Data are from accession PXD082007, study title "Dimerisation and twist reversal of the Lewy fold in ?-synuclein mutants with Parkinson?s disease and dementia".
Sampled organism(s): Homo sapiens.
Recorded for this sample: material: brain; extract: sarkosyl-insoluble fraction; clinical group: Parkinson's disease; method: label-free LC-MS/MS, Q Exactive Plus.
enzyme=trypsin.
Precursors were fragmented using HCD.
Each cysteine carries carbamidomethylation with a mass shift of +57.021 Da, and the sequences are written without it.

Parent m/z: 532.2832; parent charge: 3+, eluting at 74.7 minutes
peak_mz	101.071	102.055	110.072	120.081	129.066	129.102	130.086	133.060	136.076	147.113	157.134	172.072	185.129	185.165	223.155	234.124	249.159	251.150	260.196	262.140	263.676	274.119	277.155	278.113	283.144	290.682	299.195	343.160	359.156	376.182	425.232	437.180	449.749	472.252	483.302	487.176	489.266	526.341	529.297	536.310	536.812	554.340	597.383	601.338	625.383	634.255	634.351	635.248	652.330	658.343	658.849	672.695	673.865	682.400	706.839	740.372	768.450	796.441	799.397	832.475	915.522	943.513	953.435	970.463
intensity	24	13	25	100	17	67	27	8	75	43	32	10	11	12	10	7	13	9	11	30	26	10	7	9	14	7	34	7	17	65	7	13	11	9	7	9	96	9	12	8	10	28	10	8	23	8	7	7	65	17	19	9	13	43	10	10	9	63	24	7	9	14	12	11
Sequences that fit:
- VLRNAAGNFYINDK - secure
Mods: none
Molecular formula: C71H111N21O21
Precursor mass error: +0.9 ppm
Explained intensity: 70%
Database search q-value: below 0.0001
Organism: Homo sapiens
Observed mass: 1593.828 Da
Residues whose order the peaks leave open: V1-N4
Annotated peaks: 120.081 -> F immonium | 489.266 -> y4 | 136.076 -> Y immonium | 129.102 -> y1-H2O | 652.330 -> y5 | 376.182 -> y3 | 796.441 -> b8 | 147.113 -> y1 | 682.400 -> b7 | 262.140 -> y2 | 554.340 -> b5 | 130.086 -> y1-NH3 | 101.071 -> internal-AG-CO | 799.397 -> y6 | 625.383 -> b6 | 658.849 -> b12-H2O++ isotope | 359.156 -> y3-NH3 | 658.343 -> b12-H2O++ | 129.066 -> internal-AG | 943.513 -> b9 | 249.159 -> internal-YI-CO | 185.165 -> a2 | 953.435 -> y8-NH3 | 970.463 -> y8 | 597.383 -> a6 | 172.072 -> internal-GN | 768.450 -> a8 | 277.155 -> internal-YI | 343.160 -> internal-IND | 483.302 -> b4